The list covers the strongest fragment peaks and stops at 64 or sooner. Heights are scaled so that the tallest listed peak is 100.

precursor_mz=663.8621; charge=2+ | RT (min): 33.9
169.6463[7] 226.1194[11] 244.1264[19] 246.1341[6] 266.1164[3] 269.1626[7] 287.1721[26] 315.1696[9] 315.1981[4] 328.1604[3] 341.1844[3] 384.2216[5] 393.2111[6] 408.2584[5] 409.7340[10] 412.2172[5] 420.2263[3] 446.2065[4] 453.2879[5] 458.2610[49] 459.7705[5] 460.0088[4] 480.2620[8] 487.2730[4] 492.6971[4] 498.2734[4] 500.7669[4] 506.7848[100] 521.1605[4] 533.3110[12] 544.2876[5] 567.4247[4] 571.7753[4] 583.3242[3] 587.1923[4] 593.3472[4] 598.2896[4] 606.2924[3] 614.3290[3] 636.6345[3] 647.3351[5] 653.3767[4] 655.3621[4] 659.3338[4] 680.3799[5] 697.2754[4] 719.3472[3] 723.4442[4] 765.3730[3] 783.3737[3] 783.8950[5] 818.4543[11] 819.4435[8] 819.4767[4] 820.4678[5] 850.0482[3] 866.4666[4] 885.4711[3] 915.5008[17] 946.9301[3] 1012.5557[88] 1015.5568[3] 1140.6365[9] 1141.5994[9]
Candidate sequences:
1. VSGAPPPQIFWK, 0.99
Mods: none | Chemical formula: C65H95N15O15 | Mass error: -2.7 ppm | Explained intensity: 69% | Bond coverage: 8 of 11
Peaks accounted for: b3-H2O = 226.1194 | b3 = 244.1264 | a4 = 287.1721 | b4 = 315.1696 | a5 = 384.2216 | y6(2+) = 409.7340 | b5 = 412.2172 | int(PPPQ) = 420.2263 | y7(2+) = 458.2610 | y3 = 480.2620 | y8-NH3(2+) = 498.2734 | y8(2+) = 506.7848 | int(PPPQI) = 533.3110 | int(PPQIF) = 583.3242 | y4 = 593.3472 | y11(2+) = 614.3290 | p-NH3(2+) = 655.3621 | int(PPPQIF) = 680.3799 | y6 = 818.4543 | y7 = 915.5008 | y8 = 1012.5557 | y10 = 1140.6365

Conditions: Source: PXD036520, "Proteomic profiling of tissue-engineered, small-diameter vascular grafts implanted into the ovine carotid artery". The sample was obtained from Ovis aries. Peptides were generated by digestion with trypsin. The mass spectrometer used for acquisition was timsTOF Pro.